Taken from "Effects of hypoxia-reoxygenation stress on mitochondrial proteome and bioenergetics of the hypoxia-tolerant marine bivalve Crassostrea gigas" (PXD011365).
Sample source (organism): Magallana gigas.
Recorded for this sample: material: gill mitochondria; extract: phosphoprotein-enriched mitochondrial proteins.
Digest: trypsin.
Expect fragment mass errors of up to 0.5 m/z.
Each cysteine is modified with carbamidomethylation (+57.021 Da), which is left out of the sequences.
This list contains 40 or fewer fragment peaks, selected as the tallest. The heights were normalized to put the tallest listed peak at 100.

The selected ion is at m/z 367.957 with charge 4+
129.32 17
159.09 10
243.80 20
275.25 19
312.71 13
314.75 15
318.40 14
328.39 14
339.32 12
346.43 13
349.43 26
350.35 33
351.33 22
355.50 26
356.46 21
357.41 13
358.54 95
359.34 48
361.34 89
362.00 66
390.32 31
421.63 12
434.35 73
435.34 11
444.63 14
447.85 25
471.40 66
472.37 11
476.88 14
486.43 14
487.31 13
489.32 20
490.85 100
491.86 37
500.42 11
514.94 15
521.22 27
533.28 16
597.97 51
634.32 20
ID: HHVIHDQLVDKK
Estimated confidence: 0.99
Alternatives: n/a
Modified residues: none
Elemental formula: C65H105N21O18
Calculated monoisotopic mass: 1467.7946 Da
Matched intensity: 28%
Bonds covered: 5 of 11
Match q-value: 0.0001
Order taken from the database: H1-I4, D6-Q7, D10-K12
Assignments:
490.85 → b8^2+
434.35 → b7^2+
597.97 → y10^2+ or b10^2+
390.32 → y3
489.32 → y4
275.25 → y2 or b2
328.39 → y8^3+
312.71 → b5^2+